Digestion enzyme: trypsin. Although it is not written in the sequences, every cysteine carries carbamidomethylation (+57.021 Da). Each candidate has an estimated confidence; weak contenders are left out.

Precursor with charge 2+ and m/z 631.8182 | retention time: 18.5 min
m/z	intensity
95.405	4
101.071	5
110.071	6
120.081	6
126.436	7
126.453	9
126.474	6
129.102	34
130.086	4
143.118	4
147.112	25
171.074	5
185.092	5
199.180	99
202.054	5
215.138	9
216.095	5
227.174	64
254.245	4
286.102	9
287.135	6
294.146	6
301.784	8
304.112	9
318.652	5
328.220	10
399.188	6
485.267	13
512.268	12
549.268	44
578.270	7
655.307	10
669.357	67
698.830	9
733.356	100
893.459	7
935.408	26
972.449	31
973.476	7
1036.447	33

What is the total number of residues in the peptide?
It contains 12 residues.

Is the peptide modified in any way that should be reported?
Reportable modification: yes; oxidation on M11.

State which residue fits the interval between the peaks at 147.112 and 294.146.
Here the gap is 147.034, a match for methionine (M) with oxidation with its residue mass of 147.035.

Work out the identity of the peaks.
y(1) +K 147.112 | y(2) +M(ox) 294.146 | y(5) +PSA 549.268 | y(6)^2 +S 318.652 | y(7) +P 733.356 | y(9) +SD 935.408 | y(10) +T 1036.447 | b(2) +IL 227.174 | b(3) +T 328.220 | y(1)-18 129.102 | y(1)-17 130.086 | y(5)-64 485.267 | y(7)-64 669.357 | b(5)-18 512.268 | a(2) 199.180 | int PS 185.092 | int LT 215.138 | int TSD-18 286.102 | int TSD 304.112

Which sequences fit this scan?
1) ILTSDPSPSAM(ox)K (confident, 99%)

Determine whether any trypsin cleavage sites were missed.
No missed cleavages.

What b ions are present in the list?
b2 and b3.

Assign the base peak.
The ion y(7) gives the peak at m/z 733.356; it corresponds to the last 7 residues (PSPSAMK), charge 1+.

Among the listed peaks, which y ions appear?
y1, y2, y5, y6, y7, y9 and y10.